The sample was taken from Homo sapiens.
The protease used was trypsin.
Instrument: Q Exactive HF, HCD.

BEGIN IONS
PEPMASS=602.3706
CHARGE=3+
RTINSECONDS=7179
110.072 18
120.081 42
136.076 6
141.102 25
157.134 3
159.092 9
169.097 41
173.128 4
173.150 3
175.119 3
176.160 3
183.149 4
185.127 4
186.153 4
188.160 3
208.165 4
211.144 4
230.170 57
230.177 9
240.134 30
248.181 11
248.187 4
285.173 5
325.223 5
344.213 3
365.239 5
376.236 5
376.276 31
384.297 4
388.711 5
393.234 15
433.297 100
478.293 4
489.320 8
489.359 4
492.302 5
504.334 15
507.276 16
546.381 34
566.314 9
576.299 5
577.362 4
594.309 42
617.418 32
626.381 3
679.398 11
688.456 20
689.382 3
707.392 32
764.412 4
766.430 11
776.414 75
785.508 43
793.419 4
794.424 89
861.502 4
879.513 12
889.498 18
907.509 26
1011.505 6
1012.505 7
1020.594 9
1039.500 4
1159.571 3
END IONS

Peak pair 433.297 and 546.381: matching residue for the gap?
The interval measures 113.084 and matches leucine or isoleucine (L/I), residue mass 113.084.

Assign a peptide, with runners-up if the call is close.
(tmt)-YNSLSILPAALGK(tmt)
Chance of being right: 0.99
Could also be: none

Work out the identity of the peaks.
{"immonium Y": 136.08, "int(PA-CO)": 141.10, "int(AL-CO)": 157.13, "int(PA)": 169.10, "int(LP-CO)": 183.15, "int(AL)": 185.13, "int(LP)": 211.14, "whole tag": 230.17, "int(PAA)": 240.13, "a1": 365.24, "y1": 376.28, "b1": 393.23, "y2": 433.30, "b2": 507.28, "y3": 546.38, "a3": 566.31, "b3-H2O": 576.30, "b3": 594.31, "y4": 617.42, "a4": 679.40, "y5": 688.46, "b4-H2O": 689.38, "b4": 707.39, "a5": 766.43, "b5-H2O": 776.41, "y6": 785.51, "b5": 794.42, "a6": 879.51, "b6-H2O": 889.50, "b6": 907.51, "b7": 1020.59}

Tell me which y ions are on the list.
y1, y2, y3, y4, y5 and y6.

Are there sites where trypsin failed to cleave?
Count: 0.

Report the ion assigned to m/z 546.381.
The peak at m/z 546.381 is the ion y3, which here means the last 3 residues (LGK), charge 1+.

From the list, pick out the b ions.
b1, b2, b3, b4, b5, b6 and b7.